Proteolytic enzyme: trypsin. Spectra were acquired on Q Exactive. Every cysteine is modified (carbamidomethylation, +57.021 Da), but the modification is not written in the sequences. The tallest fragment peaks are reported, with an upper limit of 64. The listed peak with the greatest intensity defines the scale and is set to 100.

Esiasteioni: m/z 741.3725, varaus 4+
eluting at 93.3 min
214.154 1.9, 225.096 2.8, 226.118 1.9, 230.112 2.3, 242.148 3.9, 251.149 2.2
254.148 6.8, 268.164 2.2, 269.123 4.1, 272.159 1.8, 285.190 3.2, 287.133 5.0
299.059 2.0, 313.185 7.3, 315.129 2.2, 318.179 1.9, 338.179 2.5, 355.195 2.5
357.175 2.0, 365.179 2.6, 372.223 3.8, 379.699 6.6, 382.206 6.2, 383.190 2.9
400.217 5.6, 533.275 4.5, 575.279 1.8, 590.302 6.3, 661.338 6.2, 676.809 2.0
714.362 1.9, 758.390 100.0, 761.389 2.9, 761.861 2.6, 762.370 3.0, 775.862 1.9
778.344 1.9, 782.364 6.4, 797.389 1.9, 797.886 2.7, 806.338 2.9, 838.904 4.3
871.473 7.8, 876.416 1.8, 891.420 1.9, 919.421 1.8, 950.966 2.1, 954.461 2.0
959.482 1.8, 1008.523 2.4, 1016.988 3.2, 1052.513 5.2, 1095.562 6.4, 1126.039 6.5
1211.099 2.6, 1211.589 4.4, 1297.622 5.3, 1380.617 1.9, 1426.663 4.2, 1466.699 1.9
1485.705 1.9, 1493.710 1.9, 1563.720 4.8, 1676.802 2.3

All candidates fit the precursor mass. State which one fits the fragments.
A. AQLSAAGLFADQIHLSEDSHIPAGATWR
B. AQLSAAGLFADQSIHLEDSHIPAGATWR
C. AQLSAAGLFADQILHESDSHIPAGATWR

Pick C, AQLSAAGLFADQILHESDSHIPAGATWR.

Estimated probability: 99%
Matched peaks: int. QL-CO (214.154), int. SH (225.096), int. PAG (226.118), int. SAA (230.112), int. QL (242.148), int. LH (251.149), int. LSA-H2O (254.148), int. LSA (272.159), a3+ (285.190), int. SAAG (287.133), b3+ (313.185), int. ADQ (315.129), int. GLF (318.179), int. SHI (338.179), int. DQI (357.175), a4+ (372.223), y7++ (379.699), b4-H2O+ (382.206), b4-NH3+ (383.190), b4+ (400.217), y4+ (533.275), y5+ (590.302), y6+ (661.338), y7+ (758.390), y14++ (782.364), y15++ (838.904), y8+ (871.473), y17-NH3++ (950.966), y17++ (959.482), y9+ (1008.523), y18++ (1016.988), y19++ (1052.513), y10+ (1095.562), y20++ (1126.039), y22++ (1211.099), y12+ (1297.622), y13+ (1426.663), y14+ (1563.720), y15+ (1676.802)